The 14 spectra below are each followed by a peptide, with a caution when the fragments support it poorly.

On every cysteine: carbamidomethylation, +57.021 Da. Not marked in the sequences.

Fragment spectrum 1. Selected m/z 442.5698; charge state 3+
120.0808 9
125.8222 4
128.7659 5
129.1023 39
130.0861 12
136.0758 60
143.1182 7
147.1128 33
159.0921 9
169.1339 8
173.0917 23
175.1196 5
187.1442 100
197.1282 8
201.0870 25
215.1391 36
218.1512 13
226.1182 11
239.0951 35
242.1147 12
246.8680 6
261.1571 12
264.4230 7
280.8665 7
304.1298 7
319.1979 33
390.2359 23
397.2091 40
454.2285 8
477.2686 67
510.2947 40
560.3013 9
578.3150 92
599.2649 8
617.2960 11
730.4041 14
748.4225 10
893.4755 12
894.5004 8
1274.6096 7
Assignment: TLAEYGLTSATAK (0.99)
Error: +0.1 ppm
Assigned peaks:
120.0808 9 unassigned
125.8222 4 unassigned
128.7659 5 unassigned
129.1023 39 y1-H2O
130.0861 12 y1-NH3
136.0758 60 Y immonium
143.1182 7 unassigned
147.1128 33 y1
159.0921 9 unassigned
169.1339 8 unassigned
173.0917 23 internal AT
175.1196 5 unassigned
187.1442 100 a2
197.1282 8 b2-H2O
201.0870 25 internal AE
215.1391 36 b2
218.1512 13 y2
226.1182 11 unassigned
239.0951 35 unassigned
242.1147 12 unassigned
246.8680 6 unassigned
261.1571 12 unassigned
264.4230 7 unassigned
280.8665 7 unassigned
304.1298 7 unassigned
319.1979 33 y3
390.2359 23 y4
397.2091 40 b4-H2O
454.2285 8 unassigned
477.2686 67 y5
510.2947 40 unassigned
560.3013 9 y6-H2O
578.3150 92 y6
599.2649 8 unassigned
617.2960 11 b6-H2O
730.4041 14 y8-H2O
748.4225 10 y8
893.4755 12 y9-H2O
894.5004 8 unassigned
1274.6096 7 unassigned

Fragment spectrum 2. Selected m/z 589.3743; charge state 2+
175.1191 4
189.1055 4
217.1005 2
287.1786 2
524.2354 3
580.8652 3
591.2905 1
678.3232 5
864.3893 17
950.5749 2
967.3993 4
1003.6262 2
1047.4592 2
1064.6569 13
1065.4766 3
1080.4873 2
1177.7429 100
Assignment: LPVVVIRPER (0.60)
Assigned peaks:
175.1191 4 y1
189.1055 4 unassigned
217.1005 2 unassigned
287.1786 2 unassigned
524.2354 3 unassigned
580.8652 3 parent-NH3(2+)
591.2905 1 unassigned
678.3232 5 unassigned
864.3893 17 unassigned
950.5749 2 y8-NH3
967.3993 4 unassigned
1003.6262 2 b9
1047.4592 2 unassigned
1064.6569 13 y9
1065.4766 3 unassigned
1080.4873 2 unassigned
1177.7429 100 parent

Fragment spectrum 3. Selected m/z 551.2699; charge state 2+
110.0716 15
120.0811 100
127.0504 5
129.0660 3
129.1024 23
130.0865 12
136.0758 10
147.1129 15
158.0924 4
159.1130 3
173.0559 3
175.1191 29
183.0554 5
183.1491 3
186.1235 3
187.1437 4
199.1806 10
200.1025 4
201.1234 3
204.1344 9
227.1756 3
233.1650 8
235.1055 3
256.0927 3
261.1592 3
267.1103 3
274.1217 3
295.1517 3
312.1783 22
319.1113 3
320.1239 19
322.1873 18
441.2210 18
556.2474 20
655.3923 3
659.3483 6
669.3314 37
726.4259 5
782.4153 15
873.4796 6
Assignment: GDFLLDEHR (0.99)
Error: +0.2 ppm
Assigned peaks:
110.0716 15 H immonium
120.0811 100 F immonium
127.0504 5 unassigned
129.0660 3 unassigned
129.1024 23 unassigned
130.0865 12 unassigned
136.0758 10 unassigned
147.1129 15 unassigned
158.0924 4 y1-NH3
159.1130 3 unassigned
173.0559 3 b2
175.1191 29 y1
183.0554 5 unassigned
183.1491 3 unassigned
186.1235 3 unassigned
187.1437 4 unassigned
199.1806 10 internal LL-CO
200.1025 4 unassigned
201.1234 3 unassigned
204.1344 9 unassigned
227.1756 3 internal LL
233.1650 8 internal FL-CO
235.1055 3 unassigned
256.0927 3 unassigned
261.1592 3 internal FL
267.1103 3 internal EH
274.1217 3 unassigned
295.1517 3 y2-NH3
312.1783 22 y2
319.1113 3 unassigned
320.1239 19 b3
322.1873 18 unassigned
441.2210 18 y3
556.2474 20 y4
655.3923 3 unassigned
659.3483 6 unassigned
669.3314 37 y5
726.4259 5 unassigned
782.4153 15 y6
873.4796 6 unassigned

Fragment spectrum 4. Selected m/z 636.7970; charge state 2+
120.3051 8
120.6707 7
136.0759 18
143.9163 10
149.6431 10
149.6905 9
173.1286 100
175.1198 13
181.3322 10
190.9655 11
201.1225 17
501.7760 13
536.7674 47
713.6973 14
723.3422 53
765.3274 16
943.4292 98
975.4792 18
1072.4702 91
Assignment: SLEGYYQEAGR (0.90)
Error: +1.0 ppm | Species: Trichoplusia ni
Assigned peaks:
120.3051 8 unassigned
120.6707 7 unassigned
136.0759 18 Y immonium
143.9163 10 unassigned
149.6431 10 unassigned
149.6905 9 unassigned
173.1286 100 a2
175.1198 13 y1
181.3322 10 unassigned
190.9655 11 unassigned
201.1225 17 b2
501.7760 13 unassigned
536.7674 47 unassigned
713.6973 14 unassigned
723.3422 53 y6
765.3274 16 unassigned
943.4292 98 y8
975.4792 18 unassigned
1072.4702 91 y9

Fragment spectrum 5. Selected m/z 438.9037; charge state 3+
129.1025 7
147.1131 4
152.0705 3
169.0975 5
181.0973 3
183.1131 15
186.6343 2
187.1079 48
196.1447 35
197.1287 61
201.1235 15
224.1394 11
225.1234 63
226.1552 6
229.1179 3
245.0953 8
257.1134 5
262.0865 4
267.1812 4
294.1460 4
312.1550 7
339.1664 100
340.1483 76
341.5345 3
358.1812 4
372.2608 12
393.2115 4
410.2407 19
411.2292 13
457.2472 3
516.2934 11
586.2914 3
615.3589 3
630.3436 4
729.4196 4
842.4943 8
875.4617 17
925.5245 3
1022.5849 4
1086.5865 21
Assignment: EVPM(ox)LVEEPKK (0.90)
Error: -0.6 ppm | Species: Trichoplusia ni
Assigned peaks:
129.1025 7 y1-H2O
147.1131 4 y1
152.0705 3 unassigned
169.0975 5 unassigned
181.0973 3 unassigned
183.1131 15 unassigned
186.6343 2 y3(2+)
187.1079 48 unassigned
196.1447 35 unassigned
197.1287 61 unassigned
201.1235 15 a2
224.1394 11 unassigned
225.1234 63 unassigned
226.1552 6 unassigned
229.1179 3 b2
245.0953 8 unassigned
257.1134 5 unassigned
262.0865 4 unassigned
267.1812 4 unassigned
294.1460 4 unassigned
312.1550 7 unassigned
339.1664 100 unassigned
340.1483 76 unassigned
341.5345 3 unassigned
358.1812 4 unassigned
372.2608 12 y3
393.2115 4 unassigned
410.2407 19 unassigned
411.2292 13 unassigned
457.2472 3 unassigned
516.2934 11 unassigned
586.2914 3 b5
615.3589 3 unassigned
630.3436 4 y5
729.4196 4 y6
842.4943 8 y7
875.4617 17 unassigned
925.5245 3 unassigned
1022.5849 4 y9-CH4SO
1086.5865 21 y9

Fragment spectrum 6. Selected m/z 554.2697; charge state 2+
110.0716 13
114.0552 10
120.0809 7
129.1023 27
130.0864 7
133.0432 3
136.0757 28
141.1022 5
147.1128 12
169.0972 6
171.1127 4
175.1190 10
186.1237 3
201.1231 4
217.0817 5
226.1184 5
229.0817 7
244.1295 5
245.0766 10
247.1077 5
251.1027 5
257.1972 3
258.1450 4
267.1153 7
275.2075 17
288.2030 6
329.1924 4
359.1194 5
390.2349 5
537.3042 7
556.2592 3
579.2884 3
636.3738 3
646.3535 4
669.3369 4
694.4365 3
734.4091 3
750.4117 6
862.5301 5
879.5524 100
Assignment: (ac)-ADENVFDKK (0.99)
Error: +0.4 ppm
Assigned peaks:
110.0716 13 unassigned
114.0552 10 b1
120.0809 7 F immonium
129.1023 27 y1-H2O
130.0864 7 y1-NH3
133.0432 3 unassigned
136.0757 28 unassigned
141.1022 5 unassigned
147.1128 12 y1
169.0972 6 unassigned
171.1127 4 unassigned
175.1190 10 unassigned
186.1237 3 unassigned
201.1231 4 unassigned
217.0817 5 unassigned
226.1184 5 unassigned
229.0817 7 b2
244.1295 5 unassigned
245.0766 10 unassigned
247.1077 5 unassigned
251.1027 5 unassigned
257.1972 3 y2-H2O
258.1450 4 unassigned
267.1153 7 unassigned
275.2075 17 y2
288.2030 6 unassigned
329.1924 4 unassigned
359.1194 5 internal DEN
390.2349 5 y3
537.3042 7 y4
556.2592 3 unassigned
579.2884 3 unassigned
636.3738 3 y5
646.3535 4 unassigned
669.3369 4 unassigned
694.4365 3 unassigned
734.4091 3 unassigned
750.4117 6 y6
862.5301 5 unassigned
879.5524 100 unassigned

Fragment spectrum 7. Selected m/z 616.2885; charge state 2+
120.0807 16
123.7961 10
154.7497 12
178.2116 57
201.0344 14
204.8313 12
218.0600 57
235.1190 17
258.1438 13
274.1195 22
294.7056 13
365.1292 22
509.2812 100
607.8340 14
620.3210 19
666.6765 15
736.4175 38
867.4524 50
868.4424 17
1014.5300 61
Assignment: GCFMVQPHQK (0.90)
Error: -1.1 ppm | Species: Trichoplusia ni
Assigned peaks:
120.0807 16 F immonium
123.7961 10 unassigned
154.7497 12 unassigned
178.2116 57 unassigned
201.0344 14 unassigned
204.8313 12 unassigned
218.0600 57 b2
235.1190 17 internal PH
258.1438 13 y2-NH3
274.1195 22 unassigned
294.7056 13 unassigned
365.1292 22 b3
509.2812 100 y4
607.8340 14 unassigned
620.3210 19 y5-NH3
666.6765 15 unassigned
736.4175 38 y6
867.4524 50 y7
868.4424 17 unassigned
1014.5300 61 y8

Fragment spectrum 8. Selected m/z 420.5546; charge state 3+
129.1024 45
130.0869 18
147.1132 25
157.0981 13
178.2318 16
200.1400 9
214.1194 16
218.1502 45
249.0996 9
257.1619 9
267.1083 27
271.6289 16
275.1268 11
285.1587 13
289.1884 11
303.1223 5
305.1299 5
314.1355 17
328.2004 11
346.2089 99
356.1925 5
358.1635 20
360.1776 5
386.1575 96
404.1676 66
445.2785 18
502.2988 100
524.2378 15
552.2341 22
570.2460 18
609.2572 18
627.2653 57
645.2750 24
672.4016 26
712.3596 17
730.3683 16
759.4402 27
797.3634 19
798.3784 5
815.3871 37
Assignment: EHHPSGLGVGAAK (0.99)
Error: +0.1 ppm | Species: Trichoplusia ni
Assigned peaks:
129.1024 45 y1-H2O
130.0869 18 y1-NH3
147.1132 25 y1
157.0981 13 internal GV
178.2318 16 unassigned
200.1400 9 y2-H2O
214.1194 16 internal GVG
218.1502 45 y2
249.0996 9 b2-H2O
257.1619 9 unassigned
267.1083 27 b2
271.6289 16 unassigned
275.1268 11 internal HH
285.1587 13 internal GVGA
289.1884 11 y3
303.1223 5 unassigned
305.1299 5 unassigned
314.1355 17 b6-H2O(2+)
328.2004 11 y4-H2O
346.2089 99 y4
356.1925 5 unassigned
358.1635 20 unassigned
360.1776 5 unassigned
386.1575 96 b3-H2O
404.1676 66 b3
445.2785 18 y5
502.2988 100 y6
524.2378 15 unassigned
552.2341 22 unassigned
570.2460 18 b5-H2O
609.2572 18 unassigned
627.2653 57 b6-H2O
645.2750 24 b6
672.4016 26 y8
712.3596 17 unassigned
730.3683 16 unassigned
759.4402 27 y9
797.3634 19 b8-H2O
798.3784 5 unassigned
815.3871 37 b8

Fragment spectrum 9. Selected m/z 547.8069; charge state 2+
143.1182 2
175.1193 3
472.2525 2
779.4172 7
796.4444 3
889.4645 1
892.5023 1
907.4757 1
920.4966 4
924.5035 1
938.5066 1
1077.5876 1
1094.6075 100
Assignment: GIQPARPAER (0.90)
Error: +0.0 ppm
Assigned peaks:
143.1182 2 a2
175.1193 3 y1
472.2525 2 y4
779.4172 7 y7-NH3
796.4444 3 y7
889.4645 1 unassigned
892.5023 1 a9
907.4757 1 y8-NH3
920.4966 4 b9
924.5035 1 y8
938.5066 1 unassigned
1077.5876 1 unassigned
1094.6075 100 parent

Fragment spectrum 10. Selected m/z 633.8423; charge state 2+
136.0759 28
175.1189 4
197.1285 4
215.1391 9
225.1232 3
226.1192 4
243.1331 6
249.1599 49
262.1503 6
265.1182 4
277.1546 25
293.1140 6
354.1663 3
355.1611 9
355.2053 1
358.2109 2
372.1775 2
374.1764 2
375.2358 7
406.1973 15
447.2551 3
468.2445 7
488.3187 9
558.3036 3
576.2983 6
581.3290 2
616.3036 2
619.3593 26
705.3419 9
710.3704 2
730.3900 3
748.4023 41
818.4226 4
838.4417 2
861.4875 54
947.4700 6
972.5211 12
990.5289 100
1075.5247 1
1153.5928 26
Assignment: LYELEMLLSR (0.99)
Error: +0.9 ppm | Species: Trichoplusia ni
Assigned peaks:
136.0759 28 Y immonium
175.1189 4 y1
197.1285 4 unassigned
215.1391 9 internal EL-CO
225.1232 3 internal EL-H2O
226.1192 4 unassigned
243.1331 6 internal EL
249.1599 49 a2
262.1503 6 y2
265.1182 4 internal YE-CO
277.1546 25 b2
293.1140 6 internal YE
354.1663 3 internal ELE-H2O
355.1611 9 unassigned
355.2053 1 unassigned
358.2109 2 y3-NH3
372.1775 2 internal ELE
374.1764 2 internal LEM
375.2358 7 y3
406.1973 15 b3
447.2551 3 unassigned
468.2445 7 unassigned
488.3187 9 y4
558.3036 3 unassigned
576.2983 6 unassigned
581.3290 2 unassigned
616.3036 2 unassigned
619.3593 26 y5
705.3419 9 unassigned
710.3704 2 unassigned
730.3900 3 y6-H2O
748.4023 41 y6
818.4226 4 unassigned
838.4417 2 unassigned
861.4875 54 y7
947.4700 6 unassigned
972.5211 12 y8-H2O
990.5289 100 y8
1075.5247 1 unassigned
1153.5928 26 y9

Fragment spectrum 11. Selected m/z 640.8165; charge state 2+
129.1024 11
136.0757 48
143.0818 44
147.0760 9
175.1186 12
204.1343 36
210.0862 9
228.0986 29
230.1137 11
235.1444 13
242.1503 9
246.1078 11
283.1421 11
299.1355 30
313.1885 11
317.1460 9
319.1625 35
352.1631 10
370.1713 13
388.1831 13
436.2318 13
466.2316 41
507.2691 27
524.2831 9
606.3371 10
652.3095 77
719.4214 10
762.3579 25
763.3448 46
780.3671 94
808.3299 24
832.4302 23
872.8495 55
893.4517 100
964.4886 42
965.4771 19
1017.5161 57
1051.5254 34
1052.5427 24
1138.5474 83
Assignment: AASSM(ox)IQSDRAK (0.90)
Error: -0.5 ppm | Species: Spodoptera frugiperda
Assigned peaks:
129.1024 11 y1-H2O
136.0757 48 unassigned
143.0818 44 b2
147.0760 9 unassigned
175.1186 12 unassigned
204.1343 36 unassigned
210.0862 9 unassigned
228.0986 29 internal ASS-H2O
230.1137 11 b3
235.1444 13 unassigned
242.1503 9 unassigned
246.1078 11 internal ASS
283.1421 11 unassigned
299.1355 30 b4-H2O
313.1885 11 unassigned
317.1460 9 b4
319.1625 35 unassigned
352.1631 10 unassigned
370.1713 13 unassigned
388.1831 13 unassigned
436.2318 13 unassigned
466.2316 41 unassigned
507.2691 27 unassigned
524.2831 9 unassigned
606.3371 10 unassigned
652.3095 77 unassigned
719.4214 10 unassigned
762.3579 25 unassigned
763.3448 46 unassigned
780.3671 94 unassigned
808.3299 24 unassigned
832.4302 23 unassigned
872.8495 55 unassigned
893.4517 100 unassigned
964.4886 42 y8
965.4771 19 unassigned
1017.5161 57 unassigned
1051.5254 34 y9
1052.5427 24 unassigned
1138.5474 83 y10

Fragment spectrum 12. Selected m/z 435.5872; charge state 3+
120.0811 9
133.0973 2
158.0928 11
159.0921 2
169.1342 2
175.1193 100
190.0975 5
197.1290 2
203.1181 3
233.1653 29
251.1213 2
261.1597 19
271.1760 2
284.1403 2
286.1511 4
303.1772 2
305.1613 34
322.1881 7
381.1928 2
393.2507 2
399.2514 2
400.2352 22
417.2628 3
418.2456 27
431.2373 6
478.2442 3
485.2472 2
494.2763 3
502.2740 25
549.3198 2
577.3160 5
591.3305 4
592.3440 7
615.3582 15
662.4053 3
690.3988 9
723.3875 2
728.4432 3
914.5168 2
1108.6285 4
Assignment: VPPPWLIAQQR (0.99)
Error: -0.2 ppm
Assigned peaks:
120.0811 9 unassigned
133.0973 2 unassigned
158.0928 11 y1-NH3
159.0921 2 W immonium
169.1342 2 a2
175.1193 100 y1
190.0975 5 unassigned
197.1290 2 b2
203.1181 3 unassigned
233.1653 29 unassigned
251.1213 2 unassigned
261.1597 19 unassigned
271.1760 2 unassigned
284.1403 2 internal PW
286.1511 4 y2-NH3
303.1772 2 y2
305.1613 34 unassigned
322.1881 7 unassigned
381.1928 2 internal PPW
393.2507 2 unassigned
399.2514 2 unassigned
400.2352 22 unassigned
417.2628 3 unassigned
418.2456 27 unassigned
431.2373 6 y3
478.2442 3 internal PPPW
485.2472 2 y4-NH3
494.2763 3 internal PPWL
502.2740 25 y4
549.3198 2 a5
577.3160 5 b5
591.3305 4 internal PPPWL
592.3440 7 unassigned
615.3582 15 y5
662.4053 3 a6
690.3988 9 b6
723.3875 2 unassigned
728.4432 3 y6
914.5168 2 y7
1108.6285 4 y9

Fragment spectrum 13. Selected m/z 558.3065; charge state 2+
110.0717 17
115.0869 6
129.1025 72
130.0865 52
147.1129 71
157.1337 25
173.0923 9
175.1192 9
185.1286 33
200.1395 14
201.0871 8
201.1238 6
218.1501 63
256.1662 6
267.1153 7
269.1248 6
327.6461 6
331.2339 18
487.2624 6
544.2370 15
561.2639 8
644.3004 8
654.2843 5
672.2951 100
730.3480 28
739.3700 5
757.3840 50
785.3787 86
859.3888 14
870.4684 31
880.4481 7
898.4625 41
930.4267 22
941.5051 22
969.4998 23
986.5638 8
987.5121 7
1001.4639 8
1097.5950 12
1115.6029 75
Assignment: EREEQILAK (0.99)
Error: +0.2 ppm | Species: Spodoptera frugiperda
Assigned peaks:
110.0717 17 unassigned
115.0869 6 unassigned
129.1025 72 y1-H2O
130.0865 52 y1-NH3
147.1129 71 y1
157.1337 25 internal LA-CO
173.0923 9 unassigned
175.1192 9 unassigned
185.1286 33 internal LA
200.1395 14 y2-H2O
201.0871 8 unassigned
201.1238 6 y2-NH3
218.1501 63 y2
256.1662 6 unassigned
267.1153 7 unassigned
269.1248 6 b2-NH3
327.6461 6 b5-H2O(2+)
331.2339 18 y3
487.2624 6 unassigned
544.2370 15 b4
561.2639 8 unassigned
644.3004 8 a5
654.2843 5 b5-H2O
672.2951 100 b5
730.3480 28 unassigned
739.3700 5 unassigned
757.3840 50 a6
785.3787 86 b6
859.3888 14 unassigned
870.4684 31 a7
880.4481 7 b7-H2O
898.4625 41 b7
930.4267 22 unassigned
941.5051 22 a8
969.4998 23 b8
986.5638 8 y8
987.5121 7 unassigned
1001.4639 8 unassigned
1097.5950 12 unassigned
1115.6029 75 parent

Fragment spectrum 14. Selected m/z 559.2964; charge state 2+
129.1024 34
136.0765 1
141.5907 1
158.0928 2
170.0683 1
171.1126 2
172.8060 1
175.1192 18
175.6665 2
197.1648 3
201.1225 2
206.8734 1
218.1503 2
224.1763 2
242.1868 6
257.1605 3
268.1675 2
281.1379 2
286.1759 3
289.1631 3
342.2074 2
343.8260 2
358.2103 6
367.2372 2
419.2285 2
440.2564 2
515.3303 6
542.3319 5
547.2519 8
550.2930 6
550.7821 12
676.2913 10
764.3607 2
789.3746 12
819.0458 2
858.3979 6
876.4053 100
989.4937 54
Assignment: KLSLEEENR (0.99)
Error: +0.7 ppm
Assigned peaks:
129.1024 34 unassigned
136.0765 1 unassigned
141.5907 1 unassigned
158.0928 2 y1-NH3
170.0683 1 unassigned
171.1126 2 unassigned
172.8060 1 unassigned
175.1192 18 y1
175.6665 2 unassigned
197.1648 3 unassigned
201.1225 2 internal LS
206.8734 1 unassigned
218.1503 2 unassigned
224.1763 2 b2-H2O
242.1868 6 b2
257.1605 3 unassigned
268.1675 2 unassigned
281.1379 2 unassigned
286.1759 3 b5(2+)
289.1631 3 y2
342.2074 2 unassigned
343.8260 2 unassigned
358.2103 6 unassigned
367.2372 2 unassigned
419.2285 2 unassigned
440.2564 2 unassigned
515.3303 6 unassigned
542.3319 5 unassigned
547.2519 8 y4
550.2930 6 parent-H2O(2+)
550.7821 12 parent-NH3(2+)
676.2913 10 y5
764.3607 2 unassigned
789.3746 12 y6
819.0458 2 unassigned
858.3979 6 y7-H2O
876.4053 100 y7
989.4937 54 y8

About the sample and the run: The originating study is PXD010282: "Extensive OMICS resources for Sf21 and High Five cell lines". Species in the dataset: Spodoptera frugiperda and Trichoplusia ni. Proteolysis: trypsin. These are deconvoluted peaks, so an ion of higher charge, the precursor included, can appear at its 1+ m/z.